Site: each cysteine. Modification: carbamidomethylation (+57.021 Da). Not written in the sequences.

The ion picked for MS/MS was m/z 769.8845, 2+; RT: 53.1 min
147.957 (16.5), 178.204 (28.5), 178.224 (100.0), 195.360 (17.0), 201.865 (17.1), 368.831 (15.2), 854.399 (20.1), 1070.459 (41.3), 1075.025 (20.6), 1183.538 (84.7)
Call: K[GG]LLTDGYACEVR, fairly high, 90%
Modifications: a diglycine remnant of ubiquitin on K1; Error: -0.9 ppm; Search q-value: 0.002; Protein match: NF-kappa-B-repressing factor (NKRF, O15226); Residues the ladder does not order: K1-L2, T4-D5, G6-R12
Annotated peaks: y7 (854.399), y9 (1070.459), y10 (1183.538)

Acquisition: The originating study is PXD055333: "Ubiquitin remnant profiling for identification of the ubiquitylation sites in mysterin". The sample under study is from Homo sapiens. Recorded for this sample: strain: HEK293T; material: cells; genotype: mysterin RING finger mutant (H4014N) overexpression; extract: K-ε-GG ubiquitin remnant peptide enrichment. The digestion used trypsin. Acquisition details: instrument Orbitrap Fusion Lumos, fragmentation HCD.